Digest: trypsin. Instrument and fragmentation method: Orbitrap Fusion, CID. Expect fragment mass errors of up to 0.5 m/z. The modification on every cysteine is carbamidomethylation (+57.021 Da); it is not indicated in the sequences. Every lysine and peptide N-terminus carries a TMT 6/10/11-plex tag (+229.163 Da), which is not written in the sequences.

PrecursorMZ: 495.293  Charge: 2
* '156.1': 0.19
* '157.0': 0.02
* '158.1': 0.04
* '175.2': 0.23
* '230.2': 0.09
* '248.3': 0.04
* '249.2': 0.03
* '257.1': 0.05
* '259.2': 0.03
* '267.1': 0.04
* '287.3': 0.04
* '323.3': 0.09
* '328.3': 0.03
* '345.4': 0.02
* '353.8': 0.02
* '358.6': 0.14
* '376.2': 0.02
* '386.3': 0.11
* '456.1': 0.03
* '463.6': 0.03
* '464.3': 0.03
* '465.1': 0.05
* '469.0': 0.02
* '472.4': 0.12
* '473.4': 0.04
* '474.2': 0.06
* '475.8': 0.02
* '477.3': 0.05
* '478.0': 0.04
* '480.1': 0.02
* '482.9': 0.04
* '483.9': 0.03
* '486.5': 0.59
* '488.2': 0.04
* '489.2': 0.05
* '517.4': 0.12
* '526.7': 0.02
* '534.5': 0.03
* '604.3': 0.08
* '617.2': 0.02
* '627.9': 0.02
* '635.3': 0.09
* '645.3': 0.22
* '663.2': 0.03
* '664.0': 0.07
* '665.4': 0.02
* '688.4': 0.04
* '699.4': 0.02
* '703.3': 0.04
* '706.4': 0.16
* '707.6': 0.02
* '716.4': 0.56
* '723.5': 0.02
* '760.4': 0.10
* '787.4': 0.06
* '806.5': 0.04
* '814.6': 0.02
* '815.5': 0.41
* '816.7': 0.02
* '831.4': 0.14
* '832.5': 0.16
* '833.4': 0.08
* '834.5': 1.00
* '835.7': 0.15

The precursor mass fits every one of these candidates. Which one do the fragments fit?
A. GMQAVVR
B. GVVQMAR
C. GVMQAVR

Choice C, GVMQAVR. b and y ion matches: 6 for A, 6 for B and 11 for C.

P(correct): 99%
Assignments:
  486.5 p-H2O²⁺
  716.4 b5
  815.5 b6
  175.2 y1
  645.3 b4
  517.4 b3
  386.3 b2
  604.3 y5
  257.1 y2-NH3
  489.2 a3
  703.3 y6
  287.3 b1
  158.1 y1-NH3
  328.3 y3-NH3
  259.2 a1
  345.4 y3
  699.4 b5-NH3